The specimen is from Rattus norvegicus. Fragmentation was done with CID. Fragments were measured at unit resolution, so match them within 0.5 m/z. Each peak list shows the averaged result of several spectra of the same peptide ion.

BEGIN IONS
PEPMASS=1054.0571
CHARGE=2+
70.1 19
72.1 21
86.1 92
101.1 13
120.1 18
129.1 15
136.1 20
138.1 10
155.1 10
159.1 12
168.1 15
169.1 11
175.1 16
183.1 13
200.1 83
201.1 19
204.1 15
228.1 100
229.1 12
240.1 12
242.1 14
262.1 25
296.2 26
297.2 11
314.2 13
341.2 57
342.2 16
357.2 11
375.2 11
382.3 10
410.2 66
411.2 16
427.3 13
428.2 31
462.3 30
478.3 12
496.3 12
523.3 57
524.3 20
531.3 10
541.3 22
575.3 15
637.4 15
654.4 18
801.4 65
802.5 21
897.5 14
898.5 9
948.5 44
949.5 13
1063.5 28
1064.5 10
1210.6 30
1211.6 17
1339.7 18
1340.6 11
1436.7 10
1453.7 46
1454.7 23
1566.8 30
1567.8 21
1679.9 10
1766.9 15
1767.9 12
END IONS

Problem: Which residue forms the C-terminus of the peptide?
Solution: Arginine, written R.

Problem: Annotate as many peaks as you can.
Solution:
175.1 y1 +R
262.1 y2 +S
375.2 y3 +I
462.3 y4 +S
575.3 y5 +L
801.4 y7 +PE
948.5 y8 +F
1063.5 y9 +D
1210.6 y10 +F
1339.7 y11 +E
1453.7 y12 +N
1566.8 y13 +I
1679.9 y14 +L
1766.9 y15 +S
228.1 b2 +NI
341.2 b3 +L
428.2 b4 +S
541.3 b5 +L
654.4 b6 +I
897.5 b8 +NE
357.2 y3-H2O
1436.7 y12-NH3
410.2 b4-H2O
523.3 b5-H2O
637.4 b6-NH3
200.1 a2
70.1 immonium P
86.1 immonium L/I
120.1 immonium F
802.5 y7 iso1
898.5 b8 iso1
949.5 y8 iso1
1064.5 y9 iso1
1211.6 y10 iso1
1340.6 y11 iso1
1454.7 y12 iso1
1567.8 y13 iso1
1767.9 y15 iso1

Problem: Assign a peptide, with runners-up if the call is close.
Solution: NILSLINEFDFPELSISR (99%)

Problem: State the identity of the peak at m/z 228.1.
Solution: The ion b2 accounts for m/z 228.1: the first 2 residues (NI), charge 1+.

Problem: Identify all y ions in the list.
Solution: y1, y2, y3, y4, y5, y7, y8, y9, y10, y11, y12, y13, y14 and y15.

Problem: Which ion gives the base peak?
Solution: That's b2 at m/z 228.1, in other words the first 2 residues (NI), charge 1+.

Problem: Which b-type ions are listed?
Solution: b2, b3, b4, b5, b6 and b8.